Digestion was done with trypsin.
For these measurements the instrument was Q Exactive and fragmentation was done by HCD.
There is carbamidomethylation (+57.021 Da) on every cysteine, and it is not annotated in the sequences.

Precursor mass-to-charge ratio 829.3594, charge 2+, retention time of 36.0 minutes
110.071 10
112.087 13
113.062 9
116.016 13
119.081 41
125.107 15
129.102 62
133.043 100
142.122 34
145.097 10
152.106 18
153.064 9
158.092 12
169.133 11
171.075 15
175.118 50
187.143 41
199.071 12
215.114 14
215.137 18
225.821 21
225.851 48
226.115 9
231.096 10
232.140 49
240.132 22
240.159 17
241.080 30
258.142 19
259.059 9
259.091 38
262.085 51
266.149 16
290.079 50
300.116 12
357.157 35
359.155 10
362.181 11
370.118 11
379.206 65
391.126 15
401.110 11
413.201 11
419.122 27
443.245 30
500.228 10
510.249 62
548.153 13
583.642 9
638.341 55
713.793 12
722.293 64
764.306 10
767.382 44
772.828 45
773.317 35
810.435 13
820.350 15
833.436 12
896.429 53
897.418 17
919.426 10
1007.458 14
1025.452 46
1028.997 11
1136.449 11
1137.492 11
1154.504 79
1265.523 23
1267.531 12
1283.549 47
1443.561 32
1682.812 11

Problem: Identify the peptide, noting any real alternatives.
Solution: LTCEEEEEKMFGR (prob. 99%)

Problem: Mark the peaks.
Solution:
133.043  imm. C(cam)
1154.504  y(9)
379.206  y(3)
722.293  y(11)++
510.249  y(4)
638.341  y(5)
896.429  y(7)
262.085  int TC
175.118  y(1)
290.079  int CE
232.140  y(2)
1283.549  y(10)
1025.452  y(8)
772.828  y(12)++
767.382  y(6)
187.143  a(2)
259.091  int EE
357.157  b(3)-H2O
1443.561  y(11)
241.080  int EE-H2O
419.122  int CEE
1265.523  y(10)-H2O
240.132  int EK-H2O
258.142  int EK
215.137  b(2)
820.350  precursor-H2O++
391.126  int TCE
215.114  y(2)-NH3
1007.458  y(8)-H2O
112.087  imm. R-NH3
158.092  y(1)-NH3
713.793  b(11)++
1137.492  y(9)-NH3
362.181  y(3)-NH3
401.110  int CEE-H2O
231.096  int EE-CO
764.306  y(12)-NH3++